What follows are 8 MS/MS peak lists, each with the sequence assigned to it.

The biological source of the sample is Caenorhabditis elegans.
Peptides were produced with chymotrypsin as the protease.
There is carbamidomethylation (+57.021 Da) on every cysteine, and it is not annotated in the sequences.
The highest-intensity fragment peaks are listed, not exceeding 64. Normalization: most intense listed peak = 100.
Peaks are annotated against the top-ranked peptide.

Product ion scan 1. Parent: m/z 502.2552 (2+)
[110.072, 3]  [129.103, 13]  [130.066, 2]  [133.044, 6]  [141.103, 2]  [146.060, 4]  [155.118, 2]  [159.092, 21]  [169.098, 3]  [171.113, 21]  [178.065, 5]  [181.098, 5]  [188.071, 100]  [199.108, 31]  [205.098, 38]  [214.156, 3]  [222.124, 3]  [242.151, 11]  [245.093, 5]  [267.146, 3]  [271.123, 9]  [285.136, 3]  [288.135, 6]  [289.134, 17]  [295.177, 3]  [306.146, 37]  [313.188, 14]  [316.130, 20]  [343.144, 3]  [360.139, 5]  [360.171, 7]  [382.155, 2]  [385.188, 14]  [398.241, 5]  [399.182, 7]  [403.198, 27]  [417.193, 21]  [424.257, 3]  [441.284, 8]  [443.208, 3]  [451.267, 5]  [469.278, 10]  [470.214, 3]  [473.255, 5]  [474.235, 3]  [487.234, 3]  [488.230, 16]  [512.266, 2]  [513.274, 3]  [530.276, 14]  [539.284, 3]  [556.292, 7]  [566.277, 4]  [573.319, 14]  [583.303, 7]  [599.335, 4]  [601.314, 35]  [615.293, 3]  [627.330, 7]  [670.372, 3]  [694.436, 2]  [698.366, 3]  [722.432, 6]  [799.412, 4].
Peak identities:
133.04 a1
141.10 int. AP-CO
159.09 immonium W
169.10 int. AP
171.11 int. PT-CO
181.10 int. PT-H2O
199.11 int. PT
205.10 y1
214.16 int. QL-CO
242.15 int. QL
271.12 b2-H2O
288.14 y2-H2O
289.13 b2
306.15 y2
313.19 int. QLA
385.19 y3-H2O
399.18 b3-H2O
403.20 y3
417.19 b3
441.28 int. KQLA
474.24 y4
512.27 b4-H2O
530.28 b4
573.32 a5
583.30 b5-H2O
601.31 b5
670.37 a6
698.37 b6
799.41 b7
Assignment: CKQLAPTW, probability 0.99

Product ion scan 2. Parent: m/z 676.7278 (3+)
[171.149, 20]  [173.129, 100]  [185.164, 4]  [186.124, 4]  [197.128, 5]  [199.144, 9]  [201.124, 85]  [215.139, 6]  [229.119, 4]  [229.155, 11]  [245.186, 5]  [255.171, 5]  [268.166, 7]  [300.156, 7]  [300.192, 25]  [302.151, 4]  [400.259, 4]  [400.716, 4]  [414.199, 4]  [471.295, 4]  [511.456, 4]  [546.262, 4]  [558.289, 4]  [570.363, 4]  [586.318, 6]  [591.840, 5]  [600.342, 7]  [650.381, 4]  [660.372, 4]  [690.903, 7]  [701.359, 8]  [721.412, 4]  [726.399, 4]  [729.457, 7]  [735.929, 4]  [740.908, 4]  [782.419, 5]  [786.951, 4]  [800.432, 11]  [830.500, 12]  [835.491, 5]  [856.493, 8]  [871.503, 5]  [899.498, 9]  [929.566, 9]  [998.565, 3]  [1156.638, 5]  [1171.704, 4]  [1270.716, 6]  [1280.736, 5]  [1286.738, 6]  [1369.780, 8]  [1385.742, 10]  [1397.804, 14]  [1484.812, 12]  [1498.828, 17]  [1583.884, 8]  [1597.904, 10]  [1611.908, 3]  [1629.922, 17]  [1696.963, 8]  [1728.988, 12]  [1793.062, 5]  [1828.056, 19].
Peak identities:
171.15 int. VV-CO
173.13 a2
186.12 int. GK
199.14 int. VV
201.12 b2
229.12 int. DL
245.19 y2
300.16 int. LAD
300.19 b3
400.26 int. TGKL
729.46 y7
786.95 y15²⁺
830.50 y8
929.57 y9
1171.70 y11
1286.74 y12
1397.80 y13-NH3
1611.91 y16-H2O
1629.92 y16
1728.99 y17
1828.06 y18
Assignment: TVVVGASKDNKVTGKLADLL, probability 0.99

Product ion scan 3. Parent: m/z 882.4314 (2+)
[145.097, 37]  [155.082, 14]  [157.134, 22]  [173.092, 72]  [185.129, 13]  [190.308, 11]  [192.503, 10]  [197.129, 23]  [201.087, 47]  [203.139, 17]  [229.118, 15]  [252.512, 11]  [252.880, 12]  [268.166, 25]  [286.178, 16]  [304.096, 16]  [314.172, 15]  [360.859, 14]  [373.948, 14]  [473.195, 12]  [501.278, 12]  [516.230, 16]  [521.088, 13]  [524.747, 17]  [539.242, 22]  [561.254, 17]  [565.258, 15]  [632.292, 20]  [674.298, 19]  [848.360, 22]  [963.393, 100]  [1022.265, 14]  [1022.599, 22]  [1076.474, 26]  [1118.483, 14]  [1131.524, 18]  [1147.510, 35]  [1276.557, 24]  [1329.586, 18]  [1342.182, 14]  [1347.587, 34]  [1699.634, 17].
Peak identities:
145.10 int. TA-CO
155.08 int. TA-H2O
173.09 int. TA
185.13 y2-H2O
201.09 int. AE
203.14 y2
229.12 int. DL
286.18 y3-H2O
314.17 int. LAE
473.20 b9-H2O²⁺
561.25 b5
565.26 b11-H2O²⁺
632.29 b6
674.30 b13²⁺
848.36 b8
963.39 b9
1076.47 b10
1147.51 b11
1276.56 b12
1329.59 b13-H2O
1347.59 b13
Assignment: TSKEDASEDLAEAITAI, probability 0.99

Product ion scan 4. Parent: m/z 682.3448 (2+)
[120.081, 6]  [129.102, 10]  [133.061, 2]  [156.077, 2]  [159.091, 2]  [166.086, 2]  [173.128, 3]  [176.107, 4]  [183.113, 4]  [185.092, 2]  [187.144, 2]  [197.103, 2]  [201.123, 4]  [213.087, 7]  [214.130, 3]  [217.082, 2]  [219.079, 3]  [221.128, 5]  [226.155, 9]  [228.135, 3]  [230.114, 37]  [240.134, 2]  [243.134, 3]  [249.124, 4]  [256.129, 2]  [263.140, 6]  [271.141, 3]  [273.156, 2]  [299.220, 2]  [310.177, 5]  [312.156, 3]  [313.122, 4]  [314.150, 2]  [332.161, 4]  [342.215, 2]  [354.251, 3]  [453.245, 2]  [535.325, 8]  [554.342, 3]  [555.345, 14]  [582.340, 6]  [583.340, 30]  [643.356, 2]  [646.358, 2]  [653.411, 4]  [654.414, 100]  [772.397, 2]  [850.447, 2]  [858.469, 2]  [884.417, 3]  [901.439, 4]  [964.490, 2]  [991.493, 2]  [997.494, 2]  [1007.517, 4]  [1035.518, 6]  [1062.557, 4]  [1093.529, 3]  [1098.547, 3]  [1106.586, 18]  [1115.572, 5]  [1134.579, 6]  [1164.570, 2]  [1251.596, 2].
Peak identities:
120.08 immonium F
133.06 y1
213.09 y2-NH3
221.13 a2
230.11 y2
249.12 b2
312.16 y3-NH3
332.16 b3-H2O
643.36 y6
772.40 y7
884.42 y8-NH3
901.44 y8
997.49 y9-NH3
1007.52 a9
1035.52 b9
1098.55 y10-NH3
1106.59 a10
1115.57 y10
1134.58 b10
Assignment: FTTIEERGTVPN, probability 0.99

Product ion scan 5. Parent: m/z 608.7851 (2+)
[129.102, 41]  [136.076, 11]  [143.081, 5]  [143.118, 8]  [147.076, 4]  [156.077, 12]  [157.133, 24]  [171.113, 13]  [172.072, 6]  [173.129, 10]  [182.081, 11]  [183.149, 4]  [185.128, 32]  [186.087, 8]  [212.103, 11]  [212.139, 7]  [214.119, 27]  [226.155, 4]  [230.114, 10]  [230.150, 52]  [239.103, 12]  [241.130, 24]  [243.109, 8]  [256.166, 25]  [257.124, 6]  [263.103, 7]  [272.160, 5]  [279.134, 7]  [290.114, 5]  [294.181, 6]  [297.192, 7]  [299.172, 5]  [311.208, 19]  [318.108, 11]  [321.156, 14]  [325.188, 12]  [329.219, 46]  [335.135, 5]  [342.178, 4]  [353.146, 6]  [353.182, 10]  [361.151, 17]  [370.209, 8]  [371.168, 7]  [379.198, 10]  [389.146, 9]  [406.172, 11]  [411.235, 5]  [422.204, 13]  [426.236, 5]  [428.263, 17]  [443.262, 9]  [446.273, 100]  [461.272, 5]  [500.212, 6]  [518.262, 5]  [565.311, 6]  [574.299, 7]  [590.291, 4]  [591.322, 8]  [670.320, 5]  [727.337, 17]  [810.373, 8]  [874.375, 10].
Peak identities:
143.08 b2
156.08 y1
212.10 b3-H2O
230.11 b3
257.12 y2
325.19 b4-H2O
371.17 y3
426.24 b5-CH4SO
500.21 y4
670.32 y6
727.34 y7
810.37 y8-CH4SO
874.38 y8
Assignment: AASIM(ox)GGLENTH, probability 0.90

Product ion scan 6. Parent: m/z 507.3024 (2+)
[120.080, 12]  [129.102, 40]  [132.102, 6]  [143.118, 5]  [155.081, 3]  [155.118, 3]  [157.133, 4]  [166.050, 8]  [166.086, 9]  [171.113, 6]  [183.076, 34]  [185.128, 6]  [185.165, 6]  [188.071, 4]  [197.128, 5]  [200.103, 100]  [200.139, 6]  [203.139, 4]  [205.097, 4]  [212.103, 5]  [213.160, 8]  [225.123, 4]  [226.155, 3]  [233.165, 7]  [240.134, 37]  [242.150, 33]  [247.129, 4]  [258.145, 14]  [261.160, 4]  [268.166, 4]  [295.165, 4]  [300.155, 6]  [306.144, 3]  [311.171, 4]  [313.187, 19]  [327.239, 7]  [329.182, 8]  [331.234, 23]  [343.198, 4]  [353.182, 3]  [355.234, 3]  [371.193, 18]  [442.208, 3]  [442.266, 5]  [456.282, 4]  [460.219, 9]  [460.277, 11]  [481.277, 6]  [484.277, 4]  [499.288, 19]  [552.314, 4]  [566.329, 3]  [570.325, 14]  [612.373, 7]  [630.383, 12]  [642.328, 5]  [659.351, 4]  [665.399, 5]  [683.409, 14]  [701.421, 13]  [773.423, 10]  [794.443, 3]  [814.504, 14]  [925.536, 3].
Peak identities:
132.10 y1
143.12 int. GI-CO
171.11 int. GI
183.08 b2-NH3
185.13 y2-H2O
200.10 b2
200.14 int. KA
203.14 y2
240.13 int. EK-H2O
242.15 int. QL
258.15 int. EK
300.16 int. GIE
311.17 int. EKA-H2O
313.19 b3
329.18 int. EKA
331.23 y3
355.23 int. LAGI
371.19 int. AGIE
442.27 y4-H2O
460.28 y4
612.37 y6-H2O
630.38 y6
683.41 y7-H2O
701.42 y7
794.44 b8-NH3
814.50 y8
925.54 y9-NH3
Assignment: AQLAGIEKAL, probability 0.99

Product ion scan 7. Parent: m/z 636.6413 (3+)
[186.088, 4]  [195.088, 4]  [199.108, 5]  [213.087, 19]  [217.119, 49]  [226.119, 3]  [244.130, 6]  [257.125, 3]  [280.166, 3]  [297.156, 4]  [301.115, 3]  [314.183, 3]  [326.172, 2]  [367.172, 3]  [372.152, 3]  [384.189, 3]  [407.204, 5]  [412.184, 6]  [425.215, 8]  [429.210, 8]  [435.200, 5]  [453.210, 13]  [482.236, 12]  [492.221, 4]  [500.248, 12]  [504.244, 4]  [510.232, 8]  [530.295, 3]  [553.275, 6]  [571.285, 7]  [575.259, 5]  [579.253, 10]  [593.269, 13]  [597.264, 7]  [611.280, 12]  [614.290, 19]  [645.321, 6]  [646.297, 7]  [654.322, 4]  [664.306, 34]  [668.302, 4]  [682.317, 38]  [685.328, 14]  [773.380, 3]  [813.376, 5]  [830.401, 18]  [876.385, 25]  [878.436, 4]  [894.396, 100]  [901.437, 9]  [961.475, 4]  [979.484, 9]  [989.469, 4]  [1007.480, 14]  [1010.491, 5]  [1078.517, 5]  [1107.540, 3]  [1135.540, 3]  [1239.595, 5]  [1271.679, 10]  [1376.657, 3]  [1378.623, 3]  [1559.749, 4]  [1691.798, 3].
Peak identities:
186.09 int. GQ
195.09 int. HG
199.11 y2-H2O
213.09 int. PD
217.12 y2
244.13 int. DK
257.13 int. AGQ
301.12 int. GQD
314.18 int. KAN
326.17 int. PDI
367.17 int. HGTA
372.15 int. AGQD
384.19 y4-H2O
425.22 a4
429.21 int. GQDK
435.20 b4-H2O
453.21 b4
482.24 a5
492.22 b5-H2O
504.24 b10²⁺
510.23 b5
530.30 y5
593.27 b6-H2O
611.28 b6
645.32 y6
654.32 a7
664.31 b7-H2O
682.32 b7
773.38 y7
813.38 y8-NH3
830.40 y8
876.39 b9-H2O
894.40 b9
901.44 y9
979.48 a10
989.47 b10-H2O
1007.48 b10
1078.52 b11
1107.54 a12
1135.54 b12
1378.62 b14
1559.75 b16-H2O
1691.80 b17
Assignment: ESVHGTAPDIAGQDKANPT, probability 0.99

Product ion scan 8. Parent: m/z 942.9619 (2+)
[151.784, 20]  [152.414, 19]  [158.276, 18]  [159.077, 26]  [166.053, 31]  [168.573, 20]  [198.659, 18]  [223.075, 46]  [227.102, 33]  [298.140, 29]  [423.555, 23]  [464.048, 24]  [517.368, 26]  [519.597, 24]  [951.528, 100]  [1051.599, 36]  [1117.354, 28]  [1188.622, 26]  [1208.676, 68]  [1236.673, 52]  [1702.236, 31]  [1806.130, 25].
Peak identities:
159.08 y2-CH4SO
166.05 y1
223.08 y2
298.14 int. PEA
951.53 b8
1208.68 a10
1236.67 b10
Assignment: RPNIIIEDVWPEAEGM(ox), probability 0.90